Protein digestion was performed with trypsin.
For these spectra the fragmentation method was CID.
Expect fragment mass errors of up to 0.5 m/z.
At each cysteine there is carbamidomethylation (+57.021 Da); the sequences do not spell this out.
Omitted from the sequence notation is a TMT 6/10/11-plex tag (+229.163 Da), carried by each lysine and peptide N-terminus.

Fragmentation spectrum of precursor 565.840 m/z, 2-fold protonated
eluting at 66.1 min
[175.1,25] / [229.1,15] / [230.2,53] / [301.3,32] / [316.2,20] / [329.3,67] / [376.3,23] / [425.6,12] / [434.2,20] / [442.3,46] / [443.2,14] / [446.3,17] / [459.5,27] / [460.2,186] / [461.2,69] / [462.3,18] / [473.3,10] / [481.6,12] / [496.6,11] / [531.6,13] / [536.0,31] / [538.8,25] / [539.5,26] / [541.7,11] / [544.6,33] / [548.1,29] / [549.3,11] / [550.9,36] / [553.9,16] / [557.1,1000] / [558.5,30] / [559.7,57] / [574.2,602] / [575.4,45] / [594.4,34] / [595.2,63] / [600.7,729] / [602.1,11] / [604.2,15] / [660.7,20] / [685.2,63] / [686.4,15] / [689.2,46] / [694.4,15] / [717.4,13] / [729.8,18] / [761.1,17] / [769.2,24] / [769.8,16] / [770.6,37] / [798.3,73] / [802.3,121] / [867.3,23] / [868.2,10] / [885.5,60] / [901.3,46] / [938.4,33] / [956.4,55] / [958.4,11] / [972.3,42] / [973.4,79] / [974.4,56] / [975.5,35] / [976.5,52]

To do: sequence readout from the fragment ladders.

Neutral mass 1129.665 Da (precursor m/z 565.840, 2+).

The y series goes from the C-terminus, and its starting value is water plus a proton (19.018):
y1 175.1: +156.1 = R
y(n) 574.2: +399.1 = an unread stretch
y(n) 689.2: +115.0 = D
y(n) 802.3: +113.1 = L/I
MH+ exceeds the last y ion by 328.4, corresponding to V with the terminal +229.16

In the b series, reading runs from the N-terminus and begins at a proton (1.007):
b1 329.3: +328.3 = V with the terminal +229.16
b2 442.3: +113.0 = L/I
b4 685.2: +242.9 = a mass that would fit D + Q, or E + N, or G + W, or R + S
b5 798.3: +113.1 = L/I
b6 885.5: +87.2 = S
b7 956.4: +70.9 = A
The last b ion falls 156.3 short of MH+ minus water, which corresponds to R

Joining the ladders at b 685.2 and y 574.2: 127.7 = Q

Match: VLDQLSAR, calculated mass 1129.666 Da. Note that the steps do not separate L from I.

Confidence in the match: very high
Explained peaks: y1 at 175.1 | y5 at 574.2 | y6 at 689.2 | y7 at 802.3 | b1 at 329.3 | b2 at 442.3 | b4 at 685.2 | b5 at 798.3 | b6 at 885.5 | b7 at 956.4 | b6-H2O at 867.3 | b7-H2O at 938.4 | b2 iso1 at 443.2 | y5 iso1 at 575.4 | b6-H2O iso1 at 868.2